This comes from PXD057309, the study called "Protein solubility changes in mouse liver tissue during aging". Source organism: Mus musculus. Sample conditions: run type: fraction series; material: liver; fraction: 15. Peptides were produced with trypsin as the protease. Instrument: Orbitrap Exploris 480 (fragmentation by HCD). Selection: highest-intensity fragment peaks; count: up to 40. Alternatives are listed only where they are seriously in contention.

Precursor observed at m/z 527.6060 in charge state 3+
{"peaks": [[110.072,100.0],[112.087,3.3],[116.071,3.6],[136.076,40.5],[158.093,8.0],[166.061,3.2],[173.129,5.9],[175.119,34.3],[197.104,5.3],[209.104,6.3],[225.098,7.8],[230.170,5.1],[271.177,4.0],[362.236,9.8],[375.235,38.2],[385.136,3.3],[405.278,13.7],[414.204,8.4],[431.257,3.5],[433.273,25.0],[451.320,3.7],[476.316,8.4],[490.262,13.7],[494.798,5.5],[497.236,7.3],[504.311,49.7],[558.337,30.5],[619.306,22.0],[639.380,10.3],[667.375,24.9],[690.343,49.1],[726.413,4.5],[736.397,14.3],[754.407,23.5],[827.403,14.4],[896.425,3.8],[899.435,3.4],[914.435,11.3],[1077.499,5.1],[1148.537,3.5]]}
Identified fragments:
m/z 175.119: y1 +R
m/z 375.235: y3 +SI
m/z 490.262: y4 +D
m/z 619.306: y5 +E
m/z 690.343: y6 +A
m/z 827.403: y7 +H
m/z 414.204: y7++
m/z 914.435: y8 +S
m/z 1077.499: y9 +Y
m/z 1148.537: y10 +A
m/z 362.236: b1 +(tmtpro)-G
m/z 433.273: b2 +A
m/z 504.311: b3 +A
m/z 667.375: b4 +Y
m/z 754.407: b5 +S
m/z 158.093: y1-NH3
m/z 271.177: y2-NH3
m/z 896.425: y8-H2O
m/z 736.397: b5-H2O
m/z 405.278: a2
m/z 476.316: a3
m/z 639.380: a4
m/z 726.413: a5
m/z 197.104: int. SH-CO
m/z 209.104: int. HA
m/z 225.098: int. SH
m/z 110.072: imm. H
m/z 112.087: imm. R-NH3
m/z 136.076: imm. Y
ID: (tmtpro)-GAAYSHAEDSIR, almost certain, 99%
PTMs: a TMTpro tag on the N-terminus | Formula: C61[13C]7H106N18[15N]2O23 | Calculated mass: 1579.7915 Da | Precursor error: +2.9 ppm | Matched intensity: 88% | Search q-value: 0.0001